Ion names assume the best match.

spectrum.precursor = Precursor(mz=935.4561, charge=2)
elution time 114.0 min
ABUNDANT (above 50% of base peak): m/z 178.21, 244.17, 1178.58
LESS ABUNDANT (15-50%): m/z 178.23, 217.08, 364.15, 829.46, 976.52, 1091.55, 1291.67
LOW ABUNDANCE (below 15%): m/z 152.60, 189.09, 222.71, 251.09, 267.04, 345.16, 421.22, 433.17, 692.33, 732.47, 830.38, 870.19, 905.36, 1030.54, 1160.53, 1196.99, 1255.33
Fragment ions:
y2+ +PK 244.17
y7+ 829.46
y8+ +F 976.52
y9+ +N[+0.9840] 1091.55
y10+ +S 1178.58
y11+ +L 1291.67
b2+ +SE 217.08
b3+ +F 364.15
b6+ +SQL 692.33
b4-H2O+ 433.17
a2+ 189.09
Top hit: SEFSQLSN[+0.9840]FFTHSLPK (secure)
Modifications: deamidation on N8; Monoisotopic mass: 1868.8945 Da; Error: +1.7 ppm; From protein: Histidine-rich glycoprotein (HRG, F6ZZL9); Species: Macaca mulatta; Measured neutral mass: 1868.898 Da

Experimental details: The biological material was derived from Macaca mulatta. Protease: trypsin. The mass spectrometer used was Orbitrap Fusion Lumos, with HCD as the fragmentation method.